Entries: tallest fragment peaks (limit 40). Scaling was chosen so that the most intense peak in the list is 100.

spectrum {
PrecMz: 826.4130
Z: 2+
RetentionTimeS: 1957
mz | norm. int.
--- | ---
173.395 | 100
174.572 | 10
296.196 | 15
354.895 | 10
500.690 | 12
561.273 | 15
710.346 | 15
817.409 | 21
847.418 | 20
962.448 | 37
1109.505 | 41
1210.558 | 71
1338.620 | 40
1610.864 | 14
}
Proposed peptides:
  ITVQTFDTEEEAIR (90%)
Chemical formula: C71H114N18O27; Monoisotopic mass: 1650.8101 Da; Intensity explained: 62%; Backbone bonds with an ion: 5 of 13; Taxon: Ferrimicrobium acidiphilum; Measured neutral mass: 1650.811 Da; Termini: one end was not made by the enzyme
Annotation: y10 1210.558, y9 1109.505, y11 1338.620, y8 962.448, precursor-H2O++ 817.409, y7 847.418, b3-H2O 296.196, y12-H2O++ 710.346

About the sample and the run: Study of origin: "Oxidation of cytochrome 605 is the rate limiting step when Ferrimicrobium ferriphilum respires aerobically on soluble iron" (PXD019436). The sample originates from Ferrimicrobium acidiphilum DSM 19497. Conditions of this sample: run type: fraction series; strain: DSM 19497; material: cells; fraction: basic reverse phase fraction 05. Digestion: trypsin. Peptides were fragmented with HCD and the spectra were recorded on Orbitrap Fusion.